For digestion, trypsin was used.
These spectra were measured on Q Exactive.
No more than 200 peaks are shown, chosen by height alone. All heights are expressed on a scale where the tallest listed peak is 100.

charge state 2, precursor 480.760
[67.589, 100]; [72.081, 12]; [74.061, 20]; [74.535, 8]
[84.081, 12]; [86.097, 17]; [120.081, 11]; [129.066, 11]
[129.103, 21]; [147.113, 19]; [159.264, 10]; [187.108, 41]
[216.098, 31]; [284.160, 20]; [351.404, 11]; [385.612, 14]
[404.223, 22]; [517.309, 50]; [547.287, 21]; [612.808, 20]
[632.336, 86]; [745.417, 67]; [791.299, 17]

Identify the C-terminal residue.
Arginine, i.e. R.

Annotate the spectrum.
404.223 [y_3], 517.309 [y_4], 632.336 [y_5], 745.417 [y_6], 216.098 [b_2], 74.061 [a_1], 86.097 [Imm-L/I]

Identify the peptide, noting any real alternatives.
TNIDLQTR
Conf.: 0.99

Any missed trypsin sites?
Count: 0.

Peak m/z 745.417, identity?
Identity of m/z 745.417: y_6 - the last 6 residues (IDLQTR), charge 1+.

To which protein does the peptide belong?
Biotin carboxylase (accC, A0A0F6B7H5, Salmonella typhimurium), residues 416 to 423; the same sequence is also encoded elsewhere (other genes: 2).

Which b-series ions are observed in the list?
b2.